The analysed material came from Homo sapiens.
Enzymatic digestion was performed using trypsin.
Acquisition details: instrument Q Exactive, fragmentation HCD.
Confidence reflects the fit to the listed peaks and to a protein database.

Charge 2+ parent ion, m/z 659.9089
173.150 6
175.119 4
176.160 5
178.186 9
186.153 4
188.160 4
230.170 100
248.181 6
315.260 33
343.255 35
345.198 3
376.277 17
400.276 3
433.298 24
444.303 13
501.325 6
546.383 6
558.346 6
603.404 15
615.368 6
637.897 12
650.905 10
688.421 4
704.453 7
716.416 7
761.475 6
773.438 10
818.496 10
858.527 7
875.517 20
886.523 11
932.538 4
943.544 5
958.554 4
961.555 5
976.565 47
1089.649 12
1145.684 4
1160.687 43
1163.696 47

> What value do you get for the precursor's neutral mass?
1317.803 Da, obtained as 2 × (m/z − 1.00728).

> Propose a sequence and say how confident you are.
[TMT6plex]-ITGGGTGLGK[TMT6plex] (prob. 0.99)

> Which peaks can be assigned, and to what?
- intact tag, 230.170
- y9, 976.565
- b1, 343.255
- a1, 315.260
- y2, 433.298
- y8, 875.517
- y1, 376.277
- y4, 603.404
- b2, 444.303
- b8, 886.523
- precursor-H2O++, 650.905
- y7, 818.496
- b7, 773.438
- b6, 716.416
- a8, 858.527
- y5, 704.453
- b5, 615.368
- y3, 546.383
- y6, 761.475
- b3, 501.325
- b4, 558.346
- b9, 943.544
- y9-H2O, 958.554
- a6, 688.421

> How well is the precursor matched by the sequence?
Calc. m/z 659.9084, error +0.8 ppm.